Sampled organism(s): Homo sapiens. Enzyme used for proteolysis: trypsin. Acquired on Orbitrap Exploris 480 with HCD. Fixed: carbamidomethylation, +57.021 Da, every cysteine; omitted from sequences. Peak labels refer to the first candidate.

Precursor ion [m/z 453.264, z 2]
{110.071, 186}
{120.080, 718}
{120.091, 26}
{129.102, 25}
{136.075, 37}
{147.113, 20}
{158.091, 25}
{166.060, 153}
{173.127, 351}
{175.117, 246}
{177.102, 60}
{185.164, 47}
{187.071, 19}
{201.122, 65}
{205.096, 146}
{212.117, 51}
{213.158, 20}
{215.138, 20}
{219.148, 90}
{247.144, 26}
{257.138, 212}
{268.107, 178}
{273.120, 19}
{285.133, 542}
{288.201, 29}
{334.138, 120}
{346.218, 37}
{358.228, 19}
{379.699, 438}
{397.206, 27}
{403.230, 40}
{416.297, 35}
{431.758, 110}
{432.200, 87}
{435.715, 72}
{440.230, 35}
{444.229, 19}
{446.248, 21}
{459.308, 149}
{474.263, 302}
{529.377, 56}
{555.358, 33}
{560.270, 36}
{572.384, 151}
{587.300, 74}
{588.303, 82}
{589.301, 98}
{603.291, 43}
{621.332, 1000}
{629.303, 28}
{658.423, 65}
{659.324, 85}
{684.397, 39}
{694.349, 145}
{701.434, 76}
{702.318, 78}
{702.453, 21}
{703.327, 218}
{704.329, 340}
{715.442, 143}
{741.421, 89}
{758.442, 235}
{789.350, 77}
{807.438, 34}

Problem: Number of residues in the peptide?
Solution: 7 residues long.

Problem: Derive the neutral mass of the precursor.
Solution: 904.513 Da, found by subtracting 1.00728 from the m/z and multiplying the difference by 2.

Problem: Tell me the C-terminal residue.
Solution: Arginine, symbol R.

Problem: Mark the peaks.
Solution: {"120.080": "F immonium", "158.091": "y1-NH3", "175.117": "y1", "177.102": "a2", "205.096": "b2", "334.138": "b3", "346.218": "y2", "459.308": "y3", "555.358": "y4-NH3", "572.384": "y4", "684.397": "y5-NH3", "701.434": "y5", "741.421": "y6-NH3", "758.442": "y6"}

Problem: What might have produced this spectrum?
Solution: FGEILK[+43.0058]R
How sure: probable